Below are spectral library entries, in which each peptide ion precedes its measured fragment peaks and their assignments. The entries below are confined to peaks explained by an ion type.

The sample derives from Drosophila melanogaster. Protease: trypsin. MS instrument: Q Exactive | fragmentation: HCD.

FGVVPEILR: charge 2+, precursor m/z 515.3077
102.06[2%] "immonium E"; 120.08[42%] "immonium F";
129.10[7%] "int GV-CO"; 157.10[2%] "int GV";
158.09[3%] "y1-NH3"; 175.12[18%] "y1";
177.10[6%] "a2"; 199.11[3%] "int PE-CO";
205.10[38%] "b2"; 227.10[11%] "int PE";
256.17[2%] "int GVV"; 271.17[2%] "y2-NH3";
276.17[2%] "a3"; 288.20[2%] "y2";
304.17[35%] "b3"; 314.19[15%] "y5^2";
340.19[8%] "int PEI"; 384.26[2%] "y3-NH3";
401.29[10%] "y3"; 453.27[2%] "int PEIL";
530.33[4%] "y4"; 610.36[7%] "y5-NH3";
627.38[100%] "y5"; 726.45[27%] "y6";
825.52[6%] "y7"; 882.54[15%] "y8"
Match probability: 0.99